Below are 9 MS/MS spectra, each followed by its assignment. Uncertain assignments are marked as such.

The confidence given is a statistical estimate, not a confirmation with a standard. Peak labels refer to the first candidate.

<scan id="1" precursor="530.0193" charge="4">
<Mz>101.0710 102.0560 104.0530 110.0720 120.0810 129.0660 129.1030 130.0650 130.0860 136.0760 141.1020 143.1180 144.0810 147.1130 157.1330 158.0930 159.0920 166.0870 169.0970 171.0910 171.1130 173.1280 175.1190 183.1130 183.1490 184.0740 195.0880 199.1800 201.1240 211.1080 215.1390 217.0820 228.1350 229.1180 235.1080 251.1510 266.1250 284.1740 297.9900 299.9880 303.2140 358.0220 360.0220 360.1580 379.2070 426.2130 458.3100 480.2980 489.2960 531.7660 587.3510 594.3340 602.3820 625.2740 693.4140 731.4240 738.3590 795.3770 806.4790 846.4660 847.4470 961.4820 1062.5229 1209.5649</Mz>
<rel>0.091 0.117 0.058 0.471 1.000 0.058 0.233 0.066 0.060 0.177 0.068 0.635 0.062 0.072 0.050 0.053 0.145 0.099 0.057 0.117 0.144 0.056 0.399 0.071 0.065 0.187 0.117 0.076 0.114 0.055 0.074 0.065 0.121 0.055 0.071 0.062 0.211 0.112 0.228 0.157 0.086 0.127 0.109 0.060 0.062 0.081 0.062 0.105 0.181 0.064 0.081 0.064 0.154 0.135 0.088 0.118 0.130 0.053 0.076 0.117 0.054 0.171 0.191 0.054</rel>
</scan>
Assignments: y1 175.1190, y2 303.2140, y3 489.2960, y4 602.3820, y5 731.4240, y7 961.4820, y8 1062.5229, y8^2 531.7660, b2 171.1130, b8 795.3770, y1-NH3 158.0930, a2 143.1180, int(AG-CO) 101.0710, int(AG) 129.0660, int(GH) 195.0880, int(DL-CO) 201.1240, int(TD) 217.0820, int(VAG) 228.1350, int(DL) 229.1180, int(HL) 251.1510, int(AGH) 266.1250, int(LMD) 360.1580, int(AGHL) 379.2070, Imm-E 102.0560, Imm-M 104.0530, Imm-H 110.0720, Imm-F 120.0810, Imm-W 159.0920
Top hit: AVAGHLMDLFTDDELWKR (firm, 99%)
Calculated monoisotopic mass: 2116.0412 Da | Species: Neurospora crassa

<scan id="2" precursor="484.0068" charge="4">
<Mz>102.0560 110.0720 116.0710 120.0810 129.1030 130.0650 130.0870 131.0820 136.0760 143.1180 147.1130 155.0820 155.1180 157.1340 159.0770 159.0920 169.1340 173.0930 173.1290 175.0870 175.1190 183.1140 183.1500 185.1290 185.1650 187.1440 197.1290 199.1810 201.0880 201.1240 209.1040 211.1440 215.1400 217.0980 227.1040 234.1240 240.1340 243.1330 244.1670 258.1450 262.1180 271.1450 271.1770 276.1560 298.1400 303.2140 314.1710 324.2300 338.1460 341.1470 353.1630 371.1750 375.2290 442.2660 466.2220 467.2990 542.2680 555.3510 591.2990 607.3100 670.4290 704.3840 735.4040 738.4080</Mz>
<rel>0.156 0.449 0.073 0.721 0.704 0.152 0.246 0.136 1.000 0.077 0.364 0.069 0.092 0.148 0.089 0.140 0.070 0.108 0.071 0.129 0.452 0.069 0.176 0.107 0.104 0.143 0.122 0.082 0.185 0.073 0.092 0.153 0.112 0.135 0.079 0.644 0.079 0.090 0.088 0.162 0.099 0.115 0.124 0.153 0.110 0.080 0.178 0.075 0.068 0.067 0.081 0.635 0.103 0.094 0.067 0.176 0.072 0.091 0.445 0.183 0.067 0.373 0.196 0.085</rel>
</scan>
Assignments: y1 147.1130, y5 607.3100, b4 442.2660, b5 555.3510, y1-H2O 129.1030, y1-NH3 130.0870, b2-NH3 183.1140, int(PEA) 298.1400, int(AEL) 314.1710, int(EAH) 338.1460, Imm-E 102.0560, Imm-H 110.0720, Imm-Y 136.0760
Top hit: KAELIYSALEAHPEAYK (good, 90%)
Calculated monoisotopic mass: 1931.9993 Da | Species: Neurospora crassa

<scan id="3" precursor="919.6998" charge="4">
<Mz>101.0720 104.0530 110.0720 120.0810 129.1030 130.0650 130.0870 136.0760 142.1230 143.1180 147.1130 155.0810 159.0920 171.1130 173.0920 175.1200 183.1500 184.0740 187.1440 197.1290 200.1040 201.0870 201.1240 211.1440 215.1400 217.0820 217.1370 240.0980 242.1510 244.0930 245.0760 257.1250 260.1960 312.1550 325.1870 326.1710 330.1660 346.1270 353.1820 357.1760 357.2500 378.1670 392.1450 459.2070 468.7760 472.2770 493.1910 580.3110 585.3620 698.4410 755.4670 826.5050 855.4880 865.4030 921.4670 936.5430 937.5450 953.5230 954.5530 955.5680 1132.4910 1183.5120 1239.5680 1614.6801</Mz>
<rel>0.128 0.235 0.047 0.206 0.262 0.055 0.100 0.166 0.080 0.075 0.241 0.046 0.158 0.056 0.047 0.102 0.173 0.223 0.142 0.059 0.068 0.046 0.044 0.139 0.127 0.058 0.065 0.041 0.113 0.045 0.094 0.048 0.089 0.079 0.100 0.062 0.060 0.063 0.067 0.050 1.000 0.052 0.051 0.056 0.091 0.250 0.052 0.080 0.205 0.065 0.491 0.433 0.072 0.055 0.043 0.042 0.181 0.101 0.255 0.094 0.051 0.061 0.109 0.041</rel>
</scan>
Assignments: y1 147.1130, y2 260.1960, y3 357.2500, y4 472.2770, y5 585.3620, y6 698.4410, y7 755.4670, y8 826.5050, y9 954.5530, b2 215.1400, b3 330.1660, b4 459.2070, b14 1614.6801, b20^2 1132.4910, b22^2 1239.5680, y1-H2O 129.1030, y1-NH3 130.0870, y9-H2O 936.5430, y9-NH3 937.5450, y9-H2O^2 468.7760, b2-H2O 197.1290, b3-H2O 312.1550, a2 187.1440, int(GI-CO) 143.1180, int(GI) 171.1130, int(AE-CO) 173.0920, int(PL-CO) 183.1500, int(QA) 200.1040, int(AE) 201.0870, int(PL) 211.1440, int(TD) 217.0820, int(IQ) 242.1510, int(DE) 245.0760, int(QAG) 257.1250, int(LDP) 326.1710, int(TDE) 346.1270, int(YVD) 378.1670, int(DEF) 392.1450, int(TDEF) 493.1910, Imm-Q 101.0720, Imm-M 104.0530, Imm-F 120.0810, Imm-Y 136.0760
Top hit: LTDEFANDFNKGFDSAKAEYVDMIQAGILDPLK (good, 90%)
Calculated monoisotopic mass: 3674.7814 Da | Species: Neurospora crassa

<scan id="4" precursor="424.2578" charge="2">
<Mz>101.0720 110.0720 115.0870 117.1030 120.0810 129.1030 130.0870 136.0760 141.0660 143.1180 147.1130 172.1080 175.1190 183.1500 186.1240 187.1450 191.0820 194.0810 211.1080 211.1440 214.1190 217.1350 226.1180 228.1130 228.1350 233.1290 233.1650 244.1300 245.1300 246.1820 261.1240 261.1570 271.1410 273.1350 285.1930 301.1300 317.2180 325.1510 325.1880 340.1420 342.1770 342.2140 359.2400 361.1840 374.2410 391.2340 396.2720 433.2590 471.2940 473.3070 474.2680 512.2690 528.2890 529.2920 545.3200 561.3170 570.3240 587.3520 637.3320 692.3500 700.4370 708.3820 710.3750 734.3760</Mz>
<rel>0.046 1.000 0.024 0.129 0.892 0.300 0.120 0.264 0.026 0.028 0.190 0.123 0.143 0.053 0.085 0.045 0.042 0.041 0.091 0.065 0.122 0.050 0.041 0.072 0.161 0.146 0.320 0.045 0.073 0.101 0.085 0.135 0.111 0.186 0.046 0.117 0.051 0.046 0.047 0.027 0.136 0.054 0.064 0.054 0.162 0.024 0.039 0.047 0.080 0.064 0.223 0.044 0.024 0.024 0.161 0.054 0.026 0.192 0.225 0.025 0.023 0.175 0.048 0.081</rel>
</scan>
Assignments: y1 147.1130, y2 246.1820, y3 317.2180, y4 374.2410, y5 473.3070, y6 587.3520, y7 700.4370, b2 261.1570, b4 474.2680, y1-H2O 129.1030, y1-NH3 130.0870, y6-NH3 570.3240, a2 233.1650, int(VGA) 228.1350, int(NVG) 271.1410, int(NVGA) 342.1770, Imm-F 120.0810
Top hit: FINVGAVK (firm, 99%)
Calculated monoisotopic mass: 846.4963 Da | Species: Neurospora crassa

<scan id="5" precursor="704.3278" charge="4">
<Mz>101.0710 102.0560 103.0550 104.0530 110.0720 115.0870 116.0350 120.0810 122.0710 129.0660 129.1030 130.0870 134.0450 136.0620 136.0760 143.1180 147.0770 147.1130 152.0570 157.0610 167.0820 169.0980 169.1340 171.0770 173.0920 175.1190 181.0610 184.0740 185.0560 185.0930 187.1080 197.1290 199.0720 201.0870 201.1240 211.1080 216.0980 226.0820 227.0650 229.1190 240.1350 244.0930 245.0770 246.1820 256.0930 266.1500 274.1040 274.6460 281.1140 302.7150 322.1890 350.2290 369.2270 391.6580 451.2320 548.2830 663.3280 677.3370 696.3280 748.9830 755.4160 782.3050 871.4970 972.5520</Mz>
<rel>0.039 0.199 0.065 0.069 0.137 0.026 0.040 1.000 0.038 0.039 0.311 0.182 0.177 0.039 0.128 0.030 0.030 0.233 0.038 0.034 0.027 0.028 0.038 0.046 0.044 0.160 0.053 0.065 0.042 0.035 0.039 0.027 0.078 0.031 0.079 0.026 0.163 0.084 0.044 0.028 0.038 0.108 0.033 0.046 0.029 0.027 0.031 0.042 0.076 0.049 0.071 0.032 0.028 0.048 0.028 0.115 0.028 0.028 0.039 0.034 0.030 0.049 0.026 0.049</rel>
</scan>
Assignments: y1 147.1130, y2 246.1820, y6^2 350.2290, y8 871.4970, y9 972.5520, b2 244.0930, y1-H2O 129.1030, y1-NH3 130.0870, b2-H2O 226.0820, b2-NH3 227.0650, a2 216.0980, int(DGT-H2O) 256.0930, int(DGT) 274.1040, Imm-E 102.0560, Imm-M 104.0530, Imm-H 110.0720, Imm-Y 136.0760
Top hit: NEDGTLVHRYSGGAS[+79.9663]SMTGDRPVTVK (speculative, 15%); or NEDGTLVHRYSGGASS[+79.9663]MTGDRPVTVK (speculative, 15%); or NEDGTLVHRYS[+79.9663]GGASSMTGDRPVTVK (speculative, 10%); or NEDGT[+79.9663]LVHRYSGGASSMTGDRPVTVK (speculative, 5%)

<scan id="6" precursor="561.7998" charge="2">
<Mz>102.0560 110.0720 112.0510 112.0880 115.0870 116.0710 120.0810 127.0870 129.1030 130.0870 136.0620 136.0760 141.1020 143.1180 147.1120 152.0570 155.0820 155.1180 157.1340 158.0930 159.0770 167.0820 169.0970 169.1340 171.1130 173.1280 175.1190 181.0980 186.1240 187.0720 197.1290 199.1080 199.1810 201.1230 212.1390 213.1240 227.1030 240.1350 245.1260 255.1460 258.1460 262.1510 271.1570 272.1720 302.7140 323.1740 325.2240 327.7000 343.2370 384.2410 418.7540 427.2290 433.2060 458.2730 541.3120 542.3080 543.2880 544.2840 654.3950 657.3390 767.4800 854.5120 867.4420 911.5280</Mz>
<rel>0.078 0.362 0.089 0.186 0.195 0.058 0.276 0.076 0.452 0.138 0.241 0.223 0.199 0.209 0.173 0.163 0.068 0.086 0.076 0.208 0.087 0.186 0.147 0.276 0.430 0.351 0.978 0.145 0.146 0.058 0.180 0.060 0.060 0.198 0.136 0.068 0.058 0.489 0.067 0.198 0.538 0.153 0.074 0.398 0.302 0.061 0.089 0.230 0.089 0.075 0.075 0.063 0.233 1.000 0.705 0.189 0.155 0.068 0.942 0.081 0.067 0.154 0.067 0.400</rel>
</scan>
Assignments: y1 175.1190, y2 262.1510, y4 458.2730, b2 171.1130, b3 258.1460, y1-NH3 158.0930, y2-NH3 245.1260, y5-H3PO4 541.3120, y5-H3PO4^2 271.1570, y6-H3PO4 654.3950, y6-H3PO4^2 327.7000, y7-H3PO4 767.4800, y7-H3PO4^2 384.2410, y8-H3PO4 854.5120, y9-H3PO4 911.5280, b3-H2O 240.1350, a2 143.1180, int(PV-CO) 169.1340, int(SL-CO) 173.1280, int(PV) 197.1290, int(SL) 201.1230, Imm-R-NH3 112.0880
Top hit: LGSLLT[+79.9663]PVSR (firm, 99%)
Calculated monoisotopic mass: 1121.5846 Da | Species: Neurospora crassa

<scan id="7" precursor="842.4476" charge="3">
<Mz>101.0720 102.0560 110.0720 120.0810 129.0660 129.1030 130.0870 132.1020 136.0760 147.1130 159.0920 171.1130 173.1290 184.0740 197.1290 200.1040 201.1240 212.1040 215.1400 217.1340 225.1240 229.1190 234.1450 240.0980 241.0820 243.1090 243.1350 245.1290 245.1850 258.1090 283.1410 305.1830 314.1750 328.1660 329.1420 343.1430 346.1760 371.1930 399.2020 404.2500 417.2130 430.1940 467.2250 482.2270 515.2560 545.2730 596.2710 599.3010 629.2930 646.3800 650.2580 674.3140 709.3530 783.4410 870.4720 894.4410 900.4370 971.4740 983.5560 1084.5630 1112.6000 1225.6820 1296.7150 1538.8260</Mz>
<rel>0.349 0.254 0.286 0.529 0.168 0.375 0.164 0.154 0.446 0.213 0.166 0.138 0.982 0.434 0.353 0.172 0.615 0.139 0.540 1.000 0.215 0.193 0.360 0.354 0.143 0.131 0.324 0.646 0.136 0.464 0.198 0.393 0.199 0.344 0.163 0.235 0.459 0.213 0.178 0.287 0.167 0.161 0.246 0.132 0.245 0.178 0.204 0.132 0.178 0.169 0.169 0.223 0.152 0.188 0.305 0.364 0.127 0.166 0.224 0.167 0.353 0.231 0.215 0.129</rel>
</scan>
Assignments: y1 147.1130, y2 234.1450, y3 305.1830, y4 404.2500, y6 646.3800, y7 783.4410, y8 870.4720, y9 983.5560, y10 1112.6000, y11 1225.6820, y12 1296.7150, y15 1538.8260, b2 201.1240, y1-H2O 129.1030, y1-NH3 130.0870, a2 173.1290, int(GNA) 243.1090, int(AIE) 314.1750, int(PFT-H2O) 328.1660, int(PFT) 346.1760, int(QEI) 371.1930, int(PFTA) 417.2130, int(TAQE) 430.1940, int(ELSH) 467.2250, int(PFTAQ) 545.2730, int(PFTAQE) 674.3140, Imm-Q 101.0720, Imm-E 102.0560, Imm-H 110.0720, Imm-F 120.0810
Top hit: SLPFTAQEIGNAAIELSHEIVASK (firm, 99%)
Calculated monoisotopic mass: 2524.3173 Da | Species: Neurospora crassa

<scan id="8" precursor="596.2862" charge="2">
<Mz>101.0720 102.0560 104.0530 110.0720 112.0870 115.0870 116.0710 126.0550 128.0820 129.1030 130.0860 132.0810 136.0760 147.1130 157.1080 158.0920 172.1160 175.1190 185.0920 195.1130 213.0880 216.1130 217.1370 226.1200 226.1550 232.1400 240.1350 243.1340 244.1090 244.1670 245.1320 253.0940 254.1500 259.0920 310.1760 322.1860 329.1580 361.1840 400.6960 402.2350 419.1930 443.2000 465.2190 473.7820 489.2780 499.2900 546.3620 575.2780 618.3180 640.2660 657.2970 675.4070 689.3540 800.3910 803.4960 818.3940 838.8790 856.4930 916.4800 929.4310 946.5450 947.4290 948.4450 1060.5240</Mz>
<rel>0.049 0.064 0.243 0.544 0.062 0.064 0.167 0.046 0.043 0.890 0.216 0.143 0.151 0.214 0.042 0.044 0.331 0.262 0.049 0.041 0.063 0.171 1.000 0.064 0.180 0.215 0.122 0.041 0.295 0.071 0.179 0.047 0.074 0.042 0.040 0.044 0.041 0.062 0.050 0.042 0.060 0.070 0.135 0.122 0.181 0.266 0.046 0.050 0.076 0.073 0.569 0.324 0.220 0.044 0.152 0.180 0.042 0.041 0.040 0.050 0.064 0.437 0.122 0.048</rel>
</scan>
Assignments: y1 175.1190, y2 232.1400, y3 361.1840, y4 489.2780, y5 618.3180, y6 689.3540, y7 818.3940, y8 947.4290, y9 1060.5240, b2 245.1320, y1-H2O 157.1080, y1-NH3 158.0920, y7-H2O 800.3910, y7-H2O^2 400.6960, y8-H2O 929.4310, y8-H2O^2 465.2190, a2 217.1370, Imm-E 102.0560, Imm-M 104.0530, Imm-R-NH3 112.0870
Top hit: MIEEAEKEGR (firm, 99%)
Calculated monoisotopic mass: 1190.5601 Da | Species: Neurospora crassa

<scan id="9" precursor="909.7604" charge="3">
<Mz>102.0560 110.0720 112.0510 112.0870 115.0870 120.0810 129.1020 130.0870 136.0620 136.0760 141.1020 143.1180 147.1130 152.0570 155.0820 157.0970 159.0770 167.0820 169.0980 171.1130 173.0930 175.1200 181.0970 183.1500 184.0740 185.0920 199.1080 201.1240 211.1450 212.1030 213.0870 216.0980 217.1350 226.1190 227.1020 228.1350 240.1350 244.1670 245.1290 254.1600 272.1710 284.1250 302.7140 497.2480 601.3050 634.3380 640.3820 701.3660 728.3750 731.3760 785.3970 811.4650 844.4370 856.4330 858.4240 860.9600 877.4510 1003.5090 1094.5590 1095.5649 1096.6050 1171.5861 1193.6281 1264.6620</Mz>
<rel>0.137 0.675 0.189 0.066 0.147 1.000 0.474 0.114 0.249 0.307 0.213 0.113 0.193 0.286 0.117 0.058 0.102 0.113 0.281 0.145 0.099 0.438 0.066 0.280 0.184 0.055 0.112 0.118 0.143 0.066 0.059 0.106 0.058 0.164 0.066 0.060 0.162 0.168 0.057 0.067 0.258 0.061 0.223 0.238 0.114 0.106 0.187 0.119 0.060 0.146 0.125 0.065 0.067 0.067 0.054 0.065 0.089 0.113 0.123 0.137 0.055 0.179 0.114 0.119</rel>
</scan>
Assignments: y1 175.1200, y2 272.1710, y6 640.3820, y10 1094.5590, y11 1193.6281, y12 1264.6620, y13^2 701.3660, y2-H2O 254.1600, b5-H3PO4 497.2480, a2 159.0770, int(EGP) 284.1250, Imm-E 102.0560, Imm-H 110.0720, Imm-R-NH3 112.0870, y10 13C 1095.5649
Top hit: DAART[+79.9663]PS[+79.9663]PTGIVHAVSTHEGPITPR (fair, 70%); or DAART[+79.9663]PSPT[+79.9663]GIVHAVSTHEGPITPR (speculative, 15%)
Species: Neurospora crassa

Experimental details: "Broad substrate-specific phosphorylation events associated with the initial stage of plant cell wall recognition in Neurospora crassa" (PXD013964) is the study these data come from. Sample source (organism): Neurospora crassa. Mycelia lysed, reduced, alkylated, trypsin digested, C18 desalted; 200 µg peptides enriched for phosphopeptides by Fe3+-NTA IMAC; label-free LC-MS/MS on Q Exactive (HF) for global and phospho-proteome. The proteins underwent trypsin digestion.